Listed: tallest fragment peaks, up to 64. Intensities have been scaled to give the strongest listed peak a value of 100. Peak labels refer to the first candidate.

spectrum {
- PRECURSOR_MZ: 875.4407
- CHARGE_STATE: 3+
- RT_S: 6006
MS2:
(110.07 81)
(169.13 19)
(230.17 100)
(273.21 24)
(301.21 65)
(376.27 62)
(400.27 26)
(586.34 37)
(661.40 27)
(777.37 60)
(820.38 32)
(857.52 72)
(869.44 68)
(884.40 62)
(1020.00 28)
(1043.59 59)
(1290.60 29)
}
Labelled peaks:
y1 +K(tmt) 376.27
y4 +AVD 661.40
y6 +PV 857.52
y8 +GE 1043.59
y18^2 1020.00
b1 +(tmt)-A 301.21
b2 +V 400.27
b4 +AD 586.34
b11 1290.60
b16^2 884.40
a1 273.21
parent-H2O^3 869.44
imm H 110.07
whole tag 230.17
Proposed peptides:
1. (tmt)-AVADTSSEDQGPGHGEPVAVDK(tmt) [probable, 90%]
PTMs: a TMT 6/10/11-plex tag on the N-terminus and a TMT 6/10/11-plex tag on K22 | Precursor mass error: -4.9 ppm | Share of listed intensity explained: 87% | Cleavages seen: 8 of 21 | Protein: Zinc fingers and homeoboxes protein 3 (Zhx3, Q80Z36) | Residues: 888-909 | Taxon: Rattus norvegicus | Measured neutral mass: 2623.300 Da | Residues the ladder does not order: A3-D4, T5-G11, P12-H14, G15-E16, P17-V18, A19-D21

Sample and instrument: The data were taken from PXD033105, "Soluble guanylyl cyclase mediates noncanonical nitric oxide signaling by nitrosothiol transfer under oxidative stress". The study's record names Mus musculus and Rattus norvegicus. Protein digestion was performed with trypsin. Acquisition instrument: Q Exactive HF.